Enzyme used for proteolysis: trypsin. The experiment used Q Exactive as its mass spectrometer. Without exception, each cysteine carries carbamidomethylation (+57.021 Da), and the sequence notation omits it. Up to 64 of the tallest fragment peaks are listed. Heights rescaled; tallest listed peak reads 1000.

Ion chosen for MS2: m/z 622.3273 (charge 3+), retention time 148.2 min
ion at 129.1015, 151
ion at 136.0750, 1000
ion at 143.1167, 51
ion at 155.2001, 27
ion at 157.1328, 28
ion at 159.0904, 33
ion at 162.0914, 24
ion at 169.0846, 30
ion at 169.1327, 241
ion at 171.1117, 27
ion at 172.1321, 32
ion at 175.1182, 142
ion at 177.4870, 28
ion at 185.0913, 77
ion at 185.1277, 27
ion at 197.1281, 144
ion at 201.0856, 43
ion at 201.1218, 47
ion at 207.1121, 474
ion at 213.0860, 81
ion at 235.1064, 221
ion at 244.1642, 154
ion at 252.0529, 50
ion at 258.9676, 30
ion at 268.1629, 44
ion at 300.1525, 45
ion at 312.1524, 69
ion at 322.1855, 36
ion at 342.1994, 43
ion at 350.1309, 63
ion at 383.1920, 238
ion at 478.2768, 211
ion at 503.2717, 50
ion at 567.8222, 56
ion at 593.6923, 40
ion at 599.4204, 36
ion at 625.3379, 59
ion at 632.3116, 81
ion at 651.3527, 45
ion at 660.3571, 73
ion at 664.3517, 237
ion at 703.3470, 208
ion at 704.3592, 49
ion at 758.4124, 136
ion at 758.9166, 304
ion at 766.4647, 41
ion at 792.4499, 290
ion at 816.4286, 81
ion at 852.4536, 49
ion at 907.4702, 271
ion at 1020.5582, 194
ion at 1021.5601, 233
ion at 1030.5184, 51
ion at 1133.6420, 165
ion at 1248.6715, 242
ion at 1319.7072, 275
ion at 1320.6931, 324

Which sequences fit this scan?
1. YADPVADLLDKWGVFR, probability 0.99

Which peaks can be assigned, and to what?
136.0750  immonium Y
143.1167  internal VA-CO
159.0904  immonium W
169.1327  internal PV-CO
171.1117  internal VA
175.1182  y1
185.0913  internal DP-CO
197.1281  internal PV
207.1121  a2
213.0860  internal DP
235.1064  b2
268.1629  internal PVA
300.1525  internal ADL
312.1524  internal DPV
322.1855  y2
342.1994  internal DLL
350.1309  b3
383.1920  internal ADPV
478.2768  y4
651.3527  y11-H2O^2+
660.3571  y11^2+
664.3517  y5
758.4124  y13^2+
792.4499  y6
907.4702  y7
1020.5582  y8
1021.5601  y8 13C
1133.6420  y9
1248.6715  y10
1319.7072  y11